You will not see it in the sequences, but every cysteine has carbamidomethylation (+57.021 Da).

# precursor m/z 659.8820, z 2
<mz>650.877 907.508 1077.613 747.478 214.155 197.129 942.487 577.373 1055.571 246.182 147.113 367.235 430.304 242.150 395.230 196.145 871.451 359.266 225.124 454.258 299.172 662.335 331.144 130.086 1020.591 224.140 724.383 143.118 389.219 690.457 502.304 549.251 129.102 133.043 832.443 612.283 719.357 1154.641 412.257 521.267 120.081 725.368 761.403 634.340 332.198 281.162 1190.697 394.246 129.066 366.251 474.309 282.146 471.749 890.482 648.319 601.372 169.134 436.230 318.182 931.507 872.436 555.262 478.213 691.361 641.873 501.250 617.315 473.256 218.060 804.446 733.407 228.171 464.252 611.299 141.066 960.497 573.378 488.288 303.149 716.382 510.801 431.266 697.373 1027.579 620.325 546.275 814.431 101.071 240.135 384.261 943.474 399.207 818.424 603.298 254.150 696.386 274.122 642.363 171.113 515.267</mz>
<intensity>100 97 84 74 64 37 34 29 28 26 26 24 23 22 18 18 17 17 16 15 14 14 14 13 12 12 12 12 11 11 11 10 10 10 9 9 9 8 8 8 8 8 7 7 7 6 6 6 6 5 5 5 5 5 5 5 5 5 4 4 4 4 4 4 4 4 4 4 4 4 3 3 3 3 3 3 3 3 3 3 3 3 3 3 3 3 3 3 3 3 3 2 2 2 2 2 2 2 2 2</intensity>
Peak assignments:
m/z 147.113: y1
m/z 246.182: y2
m/z 359.266: y3
m/z 430.304: y4
m/z 577.373: y5
m/z 690.457: y6
m/z 747.478: y7
m/z 907.508: y8
m/z 454.258: y8++
m/z 1020.591: y9
m/z 510.801: y9++
m/z 1077.613: y10
m/z 1190.697: y11
m/z 242.150: b2
m/z 299.172: b3
m/z 412.257: b4
m/z 960.497: b9
m/z 129.102: y1-H2O
m/z 130.086: y1-NH3
m/z 228.171: y2-H2O
m/z 890.482: y8-NH3
m/z 224.140: b2-H2O
m/z 225.124: b2-NH3
m/z 281.162: b3-H2O
m/z 282.146: b3-NH3
m/z 394.246: b4-H2O
m/z 395.230: b4-NH3
m/z 555.262: b5-NH3
m/z 611.299: b6-H2O
m/z 612.283: b6-NH3
m/z 724.383: b7-H2O
m/z 725.368: b7-NH3
m/z 871.451: b8-H2O
m/z 872.436: b8-NH3
m/z 942.487: b9-H2O
m/z 943.474: b9-NH3
m/z 1055.571: b10-H2O
m/z 1154.641: b11-H2O
m/z 101.071: a1
m/z 214.155: a2
m/z 384.261: a4
m/z 650.877: parent-H2O++
m/z 143.118: internal LG-CO
m/z 171.113: internal LG
m/z 218.060: internal CG
m/z 274.122: internal LC
m/z 318.182: internal GLF
m/z 331.144: internal GLC
m/z 332.198: internal LFA
m/z 389.219: internal GLFA
m/z 431.266: internal FALV
m/z 478.213: internal CGLF
m/z 120.081: immonium F
m/z 133.043: immonium C(cam)
Possible peptides:
* QLGLCGLFALVK, probability 99%
Modifications: only the fixed ones
Elemental formula: C61H103N15O15S
Precursor error: +1.2 ppm
Intensity explained: 77%
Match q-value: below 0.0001
From protein: Embryo defective 1273 (KIW84_060512, A0A9D5A5A8)
Protein positions: 175-186
Taxon: Pisum sativum
Order not fixed by the main ion series: none

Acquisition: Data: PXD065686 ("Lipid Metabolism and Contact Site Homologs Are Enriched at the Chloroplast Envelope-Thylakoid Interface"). The biological material was derived from Lathyrus oleraceus. Protein digestion was performed with trypsin. These spectra were measured on Orbitrap Eclipse.